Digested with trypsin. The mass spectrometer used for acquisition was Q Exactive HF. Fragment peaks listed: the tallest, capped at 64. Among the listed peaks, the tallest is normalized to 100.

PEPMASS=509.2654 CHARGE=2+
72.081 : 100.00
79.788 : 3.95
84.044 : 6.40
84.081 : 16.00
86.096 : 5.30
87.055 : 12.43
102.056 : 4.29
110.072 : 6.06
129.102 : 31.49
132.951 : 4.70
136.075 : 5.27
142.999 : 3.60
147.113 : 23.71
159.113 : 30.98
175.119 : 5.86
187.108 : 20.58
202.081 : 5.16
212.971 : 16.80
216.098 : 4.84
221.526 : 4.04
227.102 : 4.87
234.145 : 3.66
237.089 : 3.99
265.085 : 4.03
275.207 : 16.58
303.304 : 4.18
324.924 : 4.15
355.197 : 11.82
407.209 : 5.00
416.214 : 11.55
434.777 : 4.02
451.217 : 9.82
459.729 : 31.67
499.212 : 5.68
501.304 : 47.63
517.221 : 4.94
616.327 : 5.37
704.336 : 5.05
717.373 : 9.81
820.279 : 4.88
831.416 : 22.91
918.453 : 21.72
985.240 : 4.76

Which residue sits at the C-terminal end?
That is lysine (K).

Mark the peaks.
y1 +K = 147.113; y2 +K = 275.207; y4 +PE = 501.304; y5 +D = 616.327; y6 +T = 717.373; y7 +N = 831.416; y7^2 = 416.214; y8 +S = 918.453; y8^2 = 459.729; b2 +VS = 187.108; b5 +NTD = 517.221; y1-H2O = 129.102; y7-H2O^2 = 407.209; y8-NH3^2 = 451.217; b5-H2O = 499.212; a2 = 159.113; internal SN = 202.081; internal NT = 216.098; internal PE = 227.102; internal PEK = 355.197; immonium V = 72.081; immonium E-H2O = 84.044; immonium K-NH3 = 84.081; immonium N = 87.055; immonium E = 102.056

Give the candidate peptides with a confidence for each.
VSNTDPEKK (99%)

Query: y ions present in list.
y1, y2, y4, y5, y6, y7 and y8.

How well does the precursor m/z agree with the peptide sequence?
The mass error is +2.4 ppm, as the calculated m/z is 509.2642.

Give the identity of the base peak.
m/z 72.081 is due to immonium V, that is, the immonium ion of valine.

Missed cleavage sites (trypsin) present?
Missed cleavages: 1; C-terminal to K8.